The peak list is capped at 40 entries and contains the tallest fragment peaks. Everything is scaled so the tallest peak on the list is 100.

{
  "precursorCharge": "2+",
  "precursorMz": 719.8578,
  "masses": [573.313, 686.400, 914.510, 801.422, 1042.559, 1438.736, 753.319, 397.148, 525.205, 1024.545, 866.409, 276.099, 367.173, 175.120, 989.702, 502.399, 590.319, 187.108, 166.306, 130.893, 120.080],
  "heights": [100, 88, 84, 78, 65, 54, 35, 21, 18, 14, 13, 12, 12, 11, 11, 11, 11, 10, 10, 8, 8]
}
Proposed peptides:
- (pyro)-QEFHLDIQNGVR (prob. 0.90)
Modifications: cyclisation to pyroglutamate on the N-terminus
Elemental formula: C63H95N19O20
Mass error: +0.7 ppm
Backbone bonds with an ion: 5 of 11
Stretches of unproven order: Q1-H4, Q8-V11
Matched peaks:
175.12,y1
573.31,y5
686.40,y6
801.42,y7
914.51,y8
525.21,b4
753.32,b6
866.41,b7
120.08,imm(F)

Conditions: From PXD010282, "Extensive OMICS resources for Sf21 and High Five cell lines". Species listed for the study: Spodoptera frugiperda and Trichoplusia ni. Sample details: strain: High Five; material: cells; extract: tryptic peptides, high pH reversed-phase prefractionated; method: MaxQuant Andromeda peak list, HCD FTMS. The digestion used trypsin. Multiply charged fragments may be listed at their singly charged m/z, since the data were charge-deconvoluted.